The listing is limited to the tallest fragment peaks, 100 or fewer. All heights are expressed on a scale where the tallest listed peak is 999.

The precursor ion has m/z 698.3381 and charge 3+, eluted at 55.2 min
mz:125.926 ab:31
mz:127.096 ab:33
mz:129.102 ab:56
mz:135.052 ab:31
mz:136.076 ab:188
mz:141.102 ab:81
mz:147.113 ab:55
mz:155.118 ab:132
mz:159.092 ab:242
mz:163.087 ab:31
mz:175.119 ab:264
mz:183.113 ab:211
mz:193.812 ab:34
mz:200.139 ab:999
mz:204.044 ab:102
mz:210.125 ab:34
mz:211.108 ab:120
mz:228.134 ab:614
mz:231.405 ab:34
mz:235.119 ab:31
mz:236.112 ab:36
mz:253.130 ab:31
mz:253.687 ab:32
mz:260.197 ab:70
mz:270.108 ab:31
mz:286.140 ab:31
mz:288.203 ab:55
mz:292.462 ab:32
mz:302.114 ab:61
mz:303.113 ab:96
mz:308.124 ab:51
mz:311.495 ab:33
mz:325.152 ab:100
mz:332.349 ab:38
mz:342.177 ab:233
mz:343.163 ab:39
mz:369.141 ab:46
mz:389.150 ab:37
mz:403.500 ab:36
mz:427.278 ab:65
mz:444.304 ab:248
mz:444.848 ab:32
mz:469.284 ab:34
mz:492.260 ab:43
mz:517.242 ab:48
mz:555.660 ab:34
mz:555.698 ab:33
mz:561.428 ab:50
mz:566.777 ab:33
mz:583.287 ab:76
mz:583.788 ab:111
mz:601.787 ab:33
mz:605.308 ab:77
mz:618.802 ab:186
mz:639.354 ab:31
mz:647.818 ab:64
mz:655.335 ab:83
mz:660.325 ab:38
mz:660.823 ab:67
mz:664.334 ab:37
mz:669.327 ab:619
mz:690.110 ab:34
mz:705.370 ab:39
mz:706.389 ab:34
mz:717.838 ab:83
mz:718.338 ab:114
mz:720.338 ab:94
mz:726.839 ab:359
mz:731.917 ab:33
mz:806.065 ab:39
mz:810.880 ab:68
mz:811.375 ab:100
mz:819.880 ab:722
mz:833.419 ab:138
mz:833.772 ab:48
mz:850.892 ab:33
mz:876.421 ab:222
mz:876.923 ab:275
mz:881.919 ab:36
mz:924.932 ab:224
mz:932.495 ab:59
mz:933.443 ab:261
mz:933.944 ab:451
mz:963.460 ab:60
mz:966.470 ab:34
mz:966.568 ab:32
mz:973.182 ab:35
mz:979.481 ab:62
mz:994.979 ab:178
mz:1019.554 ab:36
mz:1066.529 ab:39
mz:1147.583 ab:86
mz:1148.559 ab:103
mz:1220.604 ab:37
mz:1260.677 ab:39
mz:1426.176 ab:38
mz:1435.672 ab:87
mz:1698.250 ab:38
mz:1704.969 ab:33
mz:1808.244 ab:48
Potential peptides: {"NLNLWDTAGQEEYDRLR": "high"}
Calculated mass: 2091.9974 Da
Mass error: -2.3 ppm
Share of listed intensity explained: 67%
Bonds covered: 10 of 16
Protein: Rho-related GTP-binding protein RhoG (RHOG, P84095)
Protein positions: 52-68
Taxon: Homo sapiens
Neutral mass: 2091.992 Da
Order not shown by the fragments: N1-L2, G9-D14
Peaks accounted for: {"imm(Y)": 136.08, "imm(W)": 159.09, "y1": 175.12, "a2": 200.14, "b2-H2O": 210.13, "b2-NH3": 211.11, "b2": 228.13, "y2": 288.20, "internal-WD": 302.11, "b3-NH3": 325.15, "b3": 342.18, "y3-NH3": 427.28, "y3": 444.30, "y9++": 583.29, "y10++": 618.80, "y11-H2O++": 660.33, "y11++": 669.33, "y5-NH3": 705.37, "y12-H2O++": 717.84, "y12-H2O++ 13C": 718.34, "y12++": 726.84, "y13-H2O++": 810.88, "y13-H2O++ 13C": 811.38, "y13++": 819.88, "y6-H2O": 833.42, "y14++": 876.42, "y14++ 13C": 876.92, "y15-NH3++": 924.93, "y15++": 933.44, "y15++ 13C": 933.94, "y7-NH3": 963.46}

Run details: The material is from Homo sapiens. Sample details: clinical group: histologically normal; time: adult; material: monocytes; extract: basic reversed-phase peptide fractionation; method: basic reversed-phase fractionation, LTQ Orbitrap Elite; fraction: 11. How were the ions fragmented? By HCD.